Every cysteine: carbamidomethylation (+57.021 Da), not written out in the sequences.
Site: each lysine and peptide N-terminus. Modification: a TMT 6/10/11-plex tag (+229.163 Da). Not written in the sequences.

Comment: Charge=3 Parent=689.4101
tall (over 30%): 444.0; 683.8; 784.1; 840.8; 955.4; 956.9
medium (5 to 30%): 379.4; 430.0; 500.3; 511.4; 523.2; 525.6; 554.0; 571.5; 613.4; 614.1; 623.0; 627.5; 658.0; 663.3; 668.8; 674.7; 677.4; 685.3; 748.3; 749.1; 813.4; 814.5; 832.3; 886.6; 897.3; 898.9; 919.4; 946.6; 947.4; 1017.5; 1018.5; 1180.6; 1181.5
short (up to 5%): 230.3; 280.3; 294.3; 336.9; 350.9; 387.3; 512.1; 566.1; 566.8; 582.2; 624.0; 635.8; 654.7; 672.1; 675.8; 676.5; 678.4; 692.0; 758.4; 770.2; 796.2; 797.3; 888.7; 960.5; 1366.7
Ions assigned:
* 387.3 = y3 +LVR
* 500.3 = y4 +I
* 571.5 = y5 +A
* 685.3 = y6 +N
* 813.4 = y7 +Q
* 960.5 = y8 +F
* 1017.5 = y9 +G
* 1180.6 = y10 +Y
* 1366.7 = y12 +GE
* 294.3 = b1²⁺ +K
* 350.9 = b2²⁺ +L
* 379.4 = b3²⁺ +G
* 886.6 = b4 +E
* 444.0 = b4²⁺
* 525.6 = b5²⁺ +Y
* 554.0 = b6²⁺ +G
* 627.5 = b7²⁺ +F
* 748.3 = b9²⁺ +QN
* 784.1 = b10²⁺ +A
* 840.8 = b11²⁺ +I
* 897.3 = b12²⁺ +L
* 946.6 = b13²⁺ +V
* 1018.5 = y9+i
Sequences that fit:
- KLGEYGFQNAILVR - tentative, 50%
- KLGEYGFQNALIVR - tentative, 50%
The sequence fits with Ile and with Leu.
Measured neutral mass: 2065.208 Da

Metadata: Species: Mus musculus. Proteolytic enzyme: trypsin. The fragments were produced by CID. MS2 resolution: low (0.5 m/z tolerance).